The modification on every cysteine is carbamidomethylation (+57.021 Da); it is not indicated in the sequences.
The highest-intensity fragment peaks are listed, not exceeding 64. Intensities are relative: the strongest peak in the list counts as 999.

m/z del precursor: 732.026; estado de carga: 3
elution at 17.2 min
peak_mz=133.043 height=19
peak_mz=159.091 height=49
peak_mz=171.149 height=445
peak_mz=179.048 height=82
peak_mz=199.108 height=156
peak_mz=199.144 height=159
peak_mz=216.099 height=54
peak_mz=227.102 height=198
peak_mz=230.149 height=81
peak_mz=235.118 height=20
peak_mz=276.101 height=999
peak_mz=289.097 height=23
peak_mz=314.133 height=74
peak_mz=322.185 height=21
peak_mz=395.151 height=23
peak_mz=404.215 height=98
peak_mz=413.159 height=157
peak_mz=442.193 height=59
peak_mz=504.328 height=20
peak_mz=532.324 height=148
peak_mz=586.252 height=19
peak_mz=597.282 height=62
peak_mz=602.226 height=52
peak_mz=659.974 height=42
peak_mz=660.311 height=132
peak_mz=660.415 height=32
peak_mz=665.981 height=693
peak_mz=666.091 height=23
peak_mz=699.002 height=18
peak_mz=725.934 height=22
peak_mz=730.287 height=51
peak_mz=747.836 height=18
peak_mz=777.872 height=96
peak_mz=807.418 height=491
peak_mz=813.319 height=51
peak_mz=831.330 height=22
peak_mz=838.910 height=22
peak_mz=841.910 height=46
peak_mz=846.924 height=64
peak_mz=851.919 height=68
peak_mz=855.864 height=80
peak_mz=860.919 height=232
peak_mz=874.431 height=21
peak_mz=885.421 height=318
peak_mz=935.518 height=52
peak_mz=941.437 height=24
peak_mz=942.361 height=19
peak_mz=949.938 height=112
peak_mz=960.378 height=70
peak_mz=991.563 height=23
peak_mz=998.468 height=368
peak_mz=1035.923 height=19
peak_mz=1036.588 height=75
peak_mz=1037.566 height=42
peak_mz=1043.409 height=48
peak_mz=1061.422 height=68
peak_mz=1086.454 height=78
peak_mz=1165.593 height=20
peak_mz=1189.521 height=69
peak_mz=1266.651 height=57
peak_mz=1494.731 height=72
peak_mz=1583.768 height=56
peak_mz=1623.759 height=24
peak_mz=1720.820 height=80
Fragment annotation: [(179.048, "y1"), (276.101, "y2"), (413.159, "y3"), (597.282, "y5"), (807.418, "y7"), (404.215, "y7++"), (935.518, "y8"), (1165.593, "y10"), (1266.651, "y11"), (777.872, "y13++"), (841.910, "y14++"), (885.421, "y15++"), (949.938, "y16++"), (998.468, "y17++"), (665.981, "y17+++"), (699.002, "y18+++"), (199.144, "b2"), (395.151, "y3-H2O"), (941.437, "y16-NH3++"), (171.149, "a2"), (199.108, "int(PE-CO)"), (216.099, "int(SQ)"), (227.102, "int(PE)"), (230.149, "int(TK)"), (235.118, "int(HP)"), (289.097, "int(QC)"), (314.133, "int(PES)"), (322.185, "int(AIH)"), (442.193, "int(PESQ)"), (532.324, "int(PLAIH)"), (602.226, "int(PESQC)"), (730.287, "int(PESQCQ)"), (133.043, "Imm-C(cam)")]
Proposed sequence: VVPESQCQTETKPLAIHPC (prob. 0.99)
Chemical formula: C93H152N26O31S2
Matched intensity: 76%
Bond coverage: 14 of 18
Protein: ADAMTS-like protein 2 (Adamtsl2, Q7TSK7)
Protein positions: 777-795
Species: Mus musculus
Observed mass: 2193.056 Da
Termini: one end was not made by the enzyme
Residues whose order the peaks leave open: C7-Q8, E10-T11, P13-L14, A15-I16

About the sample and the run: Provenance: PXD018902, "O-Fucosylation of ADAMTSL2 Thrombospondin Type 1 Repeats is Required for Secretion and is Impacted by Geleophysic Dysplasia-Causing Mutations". Sample species: Mus musculus. Proteolytic enzyme: trypsin. Instrument: Q Exactive; fragmentation: HCD.